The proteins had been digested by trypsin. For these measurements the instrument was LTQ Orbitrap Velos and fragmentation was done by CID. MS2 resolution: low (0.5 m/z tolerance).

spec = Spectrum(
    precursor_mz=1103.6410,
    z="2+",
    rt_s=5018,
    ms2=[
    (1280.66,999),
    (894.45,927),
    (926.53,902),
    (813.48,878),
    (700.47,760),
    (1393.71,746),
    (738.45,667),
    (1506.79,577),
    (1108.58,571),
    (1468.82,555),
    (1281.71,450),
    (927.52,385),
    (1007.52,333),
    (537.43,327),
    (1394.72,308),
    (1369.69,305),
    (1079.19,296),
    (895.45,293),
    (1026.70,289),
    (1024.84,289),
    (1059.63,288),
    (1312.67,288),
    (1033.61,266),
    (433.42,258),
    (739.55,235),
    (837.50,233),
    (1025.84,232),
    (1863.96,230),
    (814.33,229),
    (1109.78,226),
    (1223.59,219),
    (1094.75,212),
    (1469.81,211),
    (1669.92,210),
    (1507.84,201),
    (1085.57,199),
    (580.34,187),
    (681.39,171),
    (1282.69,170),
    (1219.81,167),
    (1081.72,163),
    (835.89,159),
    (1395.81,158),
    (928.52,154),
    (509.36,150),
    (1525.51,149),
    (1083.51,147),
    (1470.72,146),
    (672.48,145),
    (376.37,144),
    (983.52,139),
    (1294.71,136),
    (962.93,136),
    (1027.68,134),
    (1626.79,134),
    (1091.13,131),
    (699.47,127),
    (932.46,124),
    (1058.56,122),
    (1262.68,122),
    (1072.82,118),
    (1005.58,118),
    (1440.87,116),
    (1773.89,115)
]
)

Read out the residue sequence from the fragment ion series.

Given a precursor m/z of 1103.6410 and a charge of 2+, the neutral mass equals 2205.267 Da.

y ions in order from the C-terminus, measured from water plus a proton (19.018):
y1 376.37: +357.35 = K(+229.16)
y3 580.34: +203.97 = a gap, perhaps F + G, or G + M(+15.99)
y4 681.39: +101.05 = T
y5 738.45: +57.06 = G
y6 837.50: +99.05 = V
y7 894.45: +56.95 = G
y8 1007.52: +113.07 = L/I
y9 1108.58: +101.06 = T
y10 1223.59: +115.01 = D
y11 1280.66: +57.07 = G
y12 1393.71: +113.05 = L/I
y13 1506.79: +113.08 = L/I
y14 1669.92: +163.13 = Y
y16 1863.96: +194.04 = a gap, perhaps G + H, or P + P
Between the last y ion and the whole peptide (MH+): 342.31 = L/I with the terminal +229.16

b ladder, starting at 1.007 for a proton, read from the N-terminus:
b? 537.43: +536.42 = an unassigned stretch
b? 700.47: +163.04 = Y
b? 813.48: +113.01 = L/I
b? 926.53: +113.05 = L/I
b? 983.52: +56.99 = G
b? 1312.67: +329.15 = a gap, perhaps C(+125.05) + T
b? 1369.69: +57.02 = G
b? 1468.82: +99.13 = V
b? 1626.79: +157.97 = a gap, perhaps A + S, or G + T
b? 1773.89: +147.10 = F
Gap between the last b ion and the whole peptide (MH+, less water): 414.37 = a gap, perhaps C(+125.05) + W, or G + K(+229.16)

Across the two ladders, b 1773.89 to the complement of y 376.37: 57.02 = G

From these steps alone: (tmt)-L{194.04}YLLGDTLGVGTFGK(tmt). Each L may be isoleucine.

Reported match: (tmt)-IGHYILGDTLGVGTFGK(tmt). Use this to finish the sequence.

GH accounts for the 194.04 gap (calc. 194.080).
Total: 2205.256 Da calculated, 2205.267 Da from the precursor.

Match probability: 99%
Peaks accounted for:
376.37,y1
509.36,a3
537.43,b3
580.34,y3
681.39,y4
700.47,b4
738.45,y5
739.55,y5 isotope
813.48,b5
814.33,b5 isotope
835.89,y14++
837.50,y6
894.45,y7
895.45,y7 isotope
926.53,b6
927.52,b6 isotope
932.46,y16++
983.52,b7
1007.52,y8
1094.75,p-H2O++
1108.58,y9
1223.59,y10
1262.68,y11-H2O
1280.66,y11
1281.71,y11 isotope
1294.71,b10-H2O
1312.67,b10
1369.69,b11
1393.71,y12
1394.72,y12 isotope
1468.82,b12
1469.81,b12 isotope
1506.79,y13
1626.79,b14
1669.92,y14
1773.89,b15
1863.96,y16